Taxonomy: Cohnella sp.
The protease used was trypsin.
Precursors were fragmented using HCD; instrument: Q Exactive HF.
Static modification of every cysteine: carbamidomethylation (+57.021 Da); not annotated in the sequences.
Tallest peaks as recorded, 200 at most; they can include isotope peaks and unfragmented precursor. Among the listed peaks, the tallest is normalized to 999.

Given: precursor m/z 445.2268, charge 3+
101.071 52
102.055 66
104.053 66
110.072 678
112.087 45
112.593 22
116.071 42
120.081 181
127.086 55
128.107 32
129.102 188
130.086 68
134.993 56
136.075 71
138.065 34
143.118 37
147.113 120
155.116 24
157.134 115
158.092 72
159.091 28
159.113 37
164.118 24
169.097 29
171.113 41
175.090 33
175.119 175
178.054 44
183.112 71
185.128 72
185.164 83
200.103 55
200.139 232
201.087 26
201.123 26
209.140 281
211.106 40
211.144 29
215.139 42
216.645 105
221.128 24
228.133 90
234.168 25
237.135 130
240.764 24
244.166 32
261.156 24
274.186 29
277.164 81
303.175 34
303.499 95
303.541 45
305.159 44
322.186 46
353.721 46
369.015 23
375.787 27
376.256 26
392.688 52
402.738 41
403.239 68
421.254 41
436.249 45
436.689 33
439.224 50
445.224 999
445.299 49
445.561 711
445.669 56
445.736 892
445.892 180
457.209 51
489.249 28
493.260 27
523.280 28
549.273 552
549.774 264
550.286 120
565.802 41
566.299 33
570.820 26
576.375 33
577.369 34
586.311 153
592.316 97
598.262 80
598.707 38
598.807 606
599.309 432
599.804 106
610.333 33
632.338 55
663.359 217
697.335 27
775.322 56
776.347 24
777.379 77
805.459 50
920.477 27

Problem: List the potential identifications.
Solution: HVFREDEVFR
Probability: 99%
Could also be: none in contention

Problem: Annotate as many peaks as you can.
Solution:
mz,ion
175.119,y1
322.186,y2
421.254,y3
549.273,y8++
598.807,y9++
237.135,b2
392.688,b6++
457.209,b7++
158.092,y1-NH3
305.159,y2-NH3
776.347,y6-H2O
523.280,b4-NH3
209.140,a2
439.224,precursor-H2O+++
445.224,precursor+++
102.055,imm. E
110.072,imm. H
112.087,imm. R-NH3
120.081,imm. F
445.561,precursor+++ isotope
445.892,precursor+++ 2nd isotope
549.774,y8++ isotope
599.309,y9++ isotope

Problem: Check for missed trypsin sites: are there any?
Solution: The number of missed sites is 1: after R4.

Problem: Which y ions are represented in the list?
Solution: y1, y2, y3, y8 and y9.

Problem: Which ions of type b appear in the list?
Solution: b2, b6 and b7.